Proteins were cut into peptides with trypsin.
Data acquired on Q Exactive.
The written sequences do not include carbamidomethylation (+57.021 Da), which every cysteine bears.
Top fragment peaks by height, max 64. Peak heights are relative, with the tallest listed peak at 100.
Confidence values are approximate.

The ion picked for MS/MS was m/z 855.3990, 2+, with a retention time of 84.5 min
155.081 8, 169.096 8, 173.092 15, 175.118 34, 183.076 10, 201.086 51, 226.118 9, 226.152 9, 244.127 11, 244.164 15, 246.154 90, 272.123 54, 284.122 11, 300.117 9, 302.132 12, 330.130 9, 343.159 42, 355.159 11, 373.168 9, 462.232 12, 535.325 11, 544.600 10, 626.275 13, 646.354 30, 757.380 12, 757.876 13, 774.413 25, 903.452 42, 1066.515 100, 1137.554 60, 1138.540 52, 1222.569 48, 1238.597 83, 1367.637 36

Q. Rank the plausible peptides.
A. AAEAETAYEQALTDAR
Assignment confidence: 99%

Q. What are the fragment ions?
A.
mz,ion
155.081,internal-TA-H2O
173.092,internal-TA
175.118,y1
183.076,internal-AE-H2O
201.086,internal-AE
244.127,a3
246.154,y2
272.123,b3
284.122,internal-AET-H2O
302.132,internal-AET
330.130,internal-EAE
343.159,b4
373.168,internal-AETA
462.232,y4
626.275,b7-H2O
646.354,y6
757.380,y7-NH3
774.413,y7
903.452,y8
1066.515,y9
1137.554,y10
1238.597,y11
1367.637,y12

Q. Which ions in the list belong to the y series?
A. y1, y2, y4, y6, y7, y8, y9, y10, y11 and y12.

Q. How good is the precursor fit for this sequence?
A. Expected m/z 855.4025; deviation -4.1 ppm.